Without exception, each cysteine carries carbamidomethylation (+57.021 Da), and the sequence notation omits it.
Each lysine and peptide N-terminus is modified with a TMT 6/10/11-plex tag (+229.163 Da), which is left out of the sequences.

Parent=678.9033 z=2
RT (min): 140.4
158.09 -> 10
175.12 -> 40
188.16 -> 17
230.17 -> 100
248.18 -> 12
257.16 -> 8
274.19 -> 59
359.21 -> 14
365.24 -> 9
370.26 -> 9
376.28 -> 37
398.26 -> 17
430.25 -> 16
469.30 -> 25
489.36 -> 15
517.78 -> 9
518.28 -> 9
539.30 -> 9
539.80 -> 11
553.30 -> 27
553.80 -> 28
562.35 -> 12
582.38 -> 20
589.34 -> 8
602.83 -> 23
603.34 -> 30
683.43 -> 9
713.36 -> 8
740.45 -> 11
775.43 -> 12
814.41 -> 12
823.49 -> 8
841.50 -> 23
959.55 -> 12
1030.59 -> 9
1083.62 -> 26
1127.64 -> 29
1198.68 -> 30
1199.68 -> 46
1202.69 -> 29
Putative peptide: PAALTGTLEVR [secure, 99%]
Molecular formula: C57[13C]4H106N15[15N]O18 | Matched intensity: 48% | Bonds covered: 9 of 10 | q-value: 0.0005 | Protein: Serine/threonine-protein kinase N2 (PKN2, Q16513) | Residues: 324-334 | Taxon: Homo sapiens | Precursor neutral mass: 1355.792 Da
Annotated peaks:
ion	m/z
y1	175.12
y2	274.19
y7	775.43
y9	959.55
y10	1030.59
b2	398.26
b3	469.30
b4	582.38
b5	683.43
b6	740.45
b7	841.50
b9	1083.62
y1-NH3	158.09
y2-NH3	257.16
b7-H2O	823.49
a2	370.26
whole tag	230.17

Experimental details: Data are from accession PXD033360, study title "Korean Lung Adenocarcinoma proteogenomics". Species sampled: Homo sapiens. Conditions of this sample: material: lung tissue; clinical group: never-smoker lung adenocarcinoma without EGFR or ALK alteration; extract: tryptic peptides, high-pH reversed-phase fraction, global proteome; fraction: 9. Proteins were subjected to digestion with trypsin. The fragmentation method was HCD, and the measurements were made on Q Exactive.